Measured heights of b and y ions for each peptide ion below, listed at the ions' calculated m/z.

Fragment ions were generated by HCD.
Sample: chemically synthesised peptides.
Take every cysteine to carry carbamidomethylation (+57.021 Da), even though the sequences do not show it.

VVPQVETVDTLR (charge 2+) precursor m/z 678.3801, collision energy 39
175.1190 : 22 = y1; 199.1441 : 6 = b2; 288.2030 : 6 = y2; 389.2507 : 50 = y3; 504.2776 : 16 = y4;
579.3117 : 8 = y10 2+; 603.3461 : 13 = y5; 704.3937 : 38 = y6; 833.4363 : 57 = y7; 932.5048 : 100 = y8;
1060.5634 : 26 = y9; 1157.6161 : 32 = y10

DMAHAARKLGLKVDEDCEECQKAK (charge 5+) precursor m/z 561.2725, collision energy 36
147.1128 : 100 = y1; 218.1499 : 94 = y2; 247.0747 : 97 = b2; 317.6707 : 27 = y5 2+; 318.1118 : 12 = b3;
346.2449 : 55 = y3; 377.1767 : 9 = b7 2+; 382.1920 : 9 = y6 2+; 431.5800 : 12 = b12 3+; 441.2242 : 9 = b8 2+;
446.7133 : 6 = y7 2+; 455.1707 : 27 = b4; 464.6028 : 24 = b13 3+; 474.3035 : 39 = y4; 497.7662 : 9 = b9 2+;
502.9452 : 36 = b14 3+; 526.2078 : 9 = b5; 526.2769 : 9 = b10 2+; 526.7286 : 42 = y8 2+; 545.9594 : 18 = b15 3+;
582.8190 : 24 = b11 2+; 634.3341 : 97 = y5; 637.6452 : 24 = b17 3+; 646.8665 : 39 = b12 2+; 648.7634 : 18 = y10 2+;
680.6594 : 21 = b18 3+; 696.4006 : 27 = b13 2+; 706.2769 : 48 = y11 2+; 723.6736 : 12 = b19 3+; 753.9141 : 18 = b14 2+;
755.8110 : 21 = y12 2+; 763.3767 : 52 = y6; 783.3948 : 33 = y20 3+; 818.4354 : 15 = b15 2+; 875.9489 : 18 = b16 2+;
892.4193 : 21 = y7; 955.9642 : 9 = b17 2+; 1020.4855 : 9 = b18 2+; 1052.4500 : 9 = y8; 1164.6306 : 3 = b11;
1167.4769 : 6 = y9

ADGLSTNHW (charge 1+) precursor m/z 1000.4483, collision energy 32
244.0928 : 19 = b3; 342.1561 : 100 = y2; 357.1768 : 9 = b4; 444.2089 : 7 = b5; 456.1990 : 40 = y3;
557.2466 : 16 = y4; 644.2787 : 34 = y5; 659.2995 : 7 = b7; 796.3584 : 66 = b8; 814.3842 : 61 = y7

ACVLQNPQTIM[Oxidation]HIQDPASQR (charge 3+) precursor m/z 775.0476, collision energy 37
175.1190 : 10 = y1; 232.0750 : 48 = b2; 303.1775 : 2 = y2; 331.1435 : 27 = b3; 390.2096 : 3 = y3;
444.2275 : 5 = b4; 461.2467 : 1 = y4; 526.2676 : 3 = y9 2+; 558.2994 : 100 = y5; 599.7853 : 2 = y10 2+;
656.3273 : 2 = y11 2+; 673.3264 : 6 = y6; 686.3290 : 1 = b6; 706.8512 : 1 = y12 2+; 801.3849 : 15 = y7;
819.4069 : 8 = y14 2+; 876.4283 : 2 = y15 2+; 914.4690 : 10 = y8; 1051.5280 : 12 = y9; 1198.5634 : 3 = y10;
1311.6473 : 2 = y11; 1412.6951 : 2 = y12